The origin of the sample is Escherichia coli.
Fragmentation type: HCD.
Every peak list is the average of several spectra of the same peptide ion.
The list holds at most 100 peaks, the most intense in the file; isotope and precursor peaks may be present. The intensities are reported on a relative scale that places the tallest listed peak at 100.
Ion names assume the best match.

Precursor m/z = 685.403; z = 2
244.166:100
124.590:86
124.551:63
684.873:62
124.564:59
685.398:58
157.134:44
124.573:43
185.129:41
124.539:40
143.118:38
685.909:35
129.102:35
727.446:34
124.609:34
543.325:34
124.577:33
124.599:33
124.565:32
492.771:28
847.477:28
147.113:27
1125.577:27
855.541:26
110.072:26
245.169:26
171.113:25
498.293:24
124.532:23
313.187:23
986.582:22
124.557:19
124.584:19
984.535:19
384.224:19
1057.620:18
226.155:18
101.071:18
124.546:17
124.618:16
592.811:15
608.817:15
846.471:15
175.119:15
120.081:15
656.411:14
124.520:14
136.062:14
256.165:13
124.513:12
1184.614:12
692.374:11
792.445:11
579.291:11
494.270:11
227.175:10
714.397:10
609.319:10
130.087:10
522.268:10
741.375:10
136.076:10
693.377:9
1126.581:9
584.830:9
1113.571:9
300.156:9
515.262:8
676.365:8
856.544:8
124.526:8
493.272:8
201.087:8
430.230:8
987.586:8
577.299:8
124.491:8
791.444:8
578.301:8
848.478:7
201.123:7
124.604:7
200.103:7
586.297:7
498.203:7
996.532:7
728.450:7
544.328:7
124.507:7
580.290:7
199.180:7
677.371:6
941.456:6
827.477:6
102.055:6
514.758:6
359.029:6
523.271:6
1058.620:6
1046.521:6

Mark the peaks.
101.071 [imm. Q]; 157.134 [a(2)]; 175.119 [y(1)]; 185.129 [b(2)]; 313.187 [b(3)]; 384.224 [b(4)]; 515.262 [b(5)]; 543.325 [y(5)]; 544.328 [y(5) iso1]; 584.830 [y(11)-17^2+]; 656.411 [y(6)]; 685.398 [precursor^2+]; 685.909 [precursor^2+ iso1]; 714.397 [b(7)]; 727.446 [y(7)]; 728.450 [y(7) iso1]; 827.477 [b(8)]; 855.541 [y(8)]; 856.544 [y(8) iso1]; 986.582 [y(9)]; 987.586 [y(9) iso1]; 1057.620 [y(10)]; 1058.620 [y(10) iso1]

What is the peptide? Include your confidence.
ALQAMKAIPGTIR
Reliability: 0.99
Other possibilities: nothing close

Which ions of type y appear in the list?
y1, y5, y6, y7, y8, y9 and y10.

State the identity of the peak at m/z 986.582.
The ion y(9) accounts for m/z 986.582: the last 9 residues (MKAIPGTIR), charge 1+.

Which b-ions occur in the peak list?
b2, b3, b4, b5, b7 and b8.

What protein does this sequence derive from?
D-3-phosphoglycerate dehydrogenase (serA, P0A9T0), residues 393 to 405.